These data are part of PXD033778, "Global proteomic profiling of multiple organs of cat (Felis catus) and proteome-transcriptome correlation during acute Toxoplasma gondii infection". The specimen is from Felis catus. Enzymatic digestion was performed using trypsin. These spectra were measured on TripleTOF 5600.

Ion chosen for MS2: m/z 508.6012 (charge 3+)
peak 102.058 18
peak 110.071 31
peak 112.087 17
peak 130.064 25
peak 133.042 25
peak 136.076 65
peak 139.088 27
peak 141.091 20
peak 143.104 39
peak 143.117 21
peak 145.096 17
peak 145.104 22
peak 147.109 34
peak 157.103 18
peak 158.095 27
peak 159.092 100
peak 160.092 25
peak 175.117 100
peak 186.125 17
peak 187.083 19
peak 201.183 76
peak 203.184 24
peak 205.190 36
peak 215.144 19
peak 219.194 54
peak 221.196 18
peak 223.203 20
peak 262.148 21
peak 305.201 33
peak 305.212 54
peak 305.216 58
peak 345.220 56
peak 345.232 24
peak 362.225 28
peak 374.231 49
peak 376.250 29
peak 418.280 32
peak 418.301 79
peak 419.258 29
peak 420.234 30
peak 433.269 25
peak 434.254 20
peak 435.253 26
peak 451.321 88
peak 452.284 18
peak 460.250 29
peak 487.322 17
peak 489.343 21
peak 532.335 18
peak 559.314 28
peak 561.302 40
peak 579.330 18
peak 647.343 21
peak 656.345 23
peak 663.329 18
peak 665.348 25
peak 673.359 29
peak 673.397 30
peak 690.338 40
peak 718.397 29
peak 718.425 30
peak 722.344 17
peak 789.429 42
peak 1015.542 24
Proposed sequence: (itraq8)-IC(cam)SWNVDGLR - 99%
Modifications: an iTRAQ 8-plex tag on the N-terminus and carbamidomethylation on C2; Elemental formula: C59[13C]7H106N19[15N]O19S; Precursor mass error: -3.4 ppm; Bonds covered: 7 of 9; Source protein: DNA-(apurinic or apyrimidinic site) endonuclease (APEX1, A0ABI7XEN7); Location: 178-187; Species: Felis catus
Fragment assignments:
peak 102.058 18 [?]
peak 110.071 31 [?]
peak 112.087 17 [imm(R-NH3)]
peak 130.064 25 [?]
peak 133.042 25 [imm(C(cam))]
peak 136.076 65 [?]
peak 139.088 27 [?]
peak 141.091 20 [?]
peak 143.104 39 [?]
peak 143.117 21 [?]
peak 145.096 17 [?]
peak 145.104 22 [?]
peak 147.109 34 [?]
peak 157.103 18 [?]
peak 158.095 27 [y1-NH3]
peak 159.092 100 [imm(W)]
peak 160.092 25 [?]
peak 175.117 100 [y1]
peak 186.125 17 [?]
peak 187.083 19 [?]
peak 201.183 76 [?]
peak 203.184 24 [?]
peak 205.190 36 [?]
peak 215.144 19 [?]
peak 219.194 54 [?]
peak 221.196 18 [?]
peak 223.203 20 [?]
peak 262.148 21 [?]
peak 305.201 33 [?]
peak 305.212 54 [cleaved tag]
peak 305.216 58 [?]
peak 345.220 56 [y3]
peak 345.232 24 [?]
peak 362.225 28 [?]
peak 374.231 49 [?]
peak 376.250 29 [?]
peak 418.280 32 [?]
peak 418.301 79 [b1]
peak 419.258 29 [?]
peak 420.234 30 [?]
peak 433.269 25 [?]
peak 434.254 20 [?]
peak 435.253 26 [?]
peak 451.321 88 [?]
peak 452.284 18 [?]
peak 460.250 29 [y4]
peak 487.322 17 [?]
peak 489.343 21 [?]
peak 532.335 18 [?]
peak 559.314 28 [y5]
peak 561.302 40 [?]
peak 579.330 18 [?]
peak 647.343 21 [b3-H2O]
peak 656.345 23 [?]
peak 663.329 18 [?]
peak 665.348 25 [b3]
peak 673.359 29 [y6]
peak 673.397 30 [?]
peak 690.338 40 [?]
peak 718.397 29 [?]
peak 718.425 30 [?]
peak 722.344 17 [?]
peak 789.429 42 [?]
peak 1015.542 24 [?]